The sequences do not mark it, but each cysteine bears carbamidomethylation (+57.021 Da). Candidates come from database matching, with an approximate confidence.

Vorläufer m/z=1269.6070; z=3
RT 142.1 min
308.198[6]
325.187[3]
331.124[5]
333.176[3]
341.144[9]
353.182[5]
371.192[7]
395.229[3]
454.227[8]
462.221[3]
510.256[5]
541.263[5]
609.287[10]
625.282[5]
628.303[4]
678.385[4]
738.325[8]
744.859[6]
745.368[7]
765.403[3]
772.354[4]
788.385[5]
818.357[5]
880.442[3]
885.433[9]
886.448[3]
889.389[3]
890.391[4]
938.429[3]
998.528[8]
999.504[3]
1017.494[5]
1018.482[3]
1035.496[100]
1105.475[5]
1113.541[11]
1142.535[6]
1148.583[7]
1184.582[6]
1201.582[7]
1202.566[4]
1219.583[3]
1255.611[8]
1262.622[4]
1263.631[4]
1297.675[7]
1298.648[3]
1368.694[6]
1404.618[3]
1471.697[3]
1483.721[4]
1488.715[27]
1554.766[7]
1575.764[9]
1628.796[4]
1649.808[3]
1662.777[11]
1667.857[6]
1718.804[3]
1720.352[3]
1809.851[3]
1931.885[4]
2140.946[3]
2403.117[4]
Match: EQLPPLSDDFLLDALSQDFSSPENIPSLEFEDAK
Match probability: 99%
Not ruled out: n/a
Molecular formula: C170H256N38O61; Cleavages seen: 22 of 33; Precursor neutral mass: 3805.799 Da; Residues the ladder does not order: E1-L3, P4-L6, D9-F10, S16-D18, P22-E23, S27-L28, D32-K34
What each peak is:
mz,ion
333.176,y_3 +DAK
462.221,y_4 +E
609.287,y_5 +F
738.325,y_6 +E
938.429,y_8 +SL
1035.496,y_9 +P
1148.583,y_10 +I
1262.622,y_11 +N
1488.715,y_13 +PE
744.859,y_13^2+
1575.764,y_14 +S
788.385,y_14^2+
1662.777,y_15 +S
1809.851,y_16 +F
1718.804,y_31^2+
371.192,b_3 +EQL
678.385,b_6 +PPL
765.403,b_7 +S
880.442,b_8 +D
1142.535,b_10 +DF
1255.611,b_11 +L
1368.694,b_12 +L
1483.721,b_13 +D
1554.766,b_14 +A
1667.857,b_15 +L
1017.494,y_9-H2O
1018.482,y_9-NH3
1471.697,y_13-NH3
353.182,b_3-H2O
1263.631,precursor-H2O^3+
308.198,int. LPP
325.187,int. NIP
331.124,int. SQD
341.144,int. PEN
395.229,int. PPLS
454.227,int. PENI
510.256,int. PPLSD
625.282,int. PPLSDD
745.368,y_13^2+ isotope

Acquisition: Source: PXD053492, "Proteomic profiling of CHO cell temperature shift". This sample is of Cricetulus griseus origin. The sample: strain: CHO-K1 (monoclonal antibody producing); material: cells; medium: SFM-II; treatment: temperature shift to 31 °C. Protease used: trypsin. The spectra come from Orbitrap Eclipse, and fragmentation was by HCD.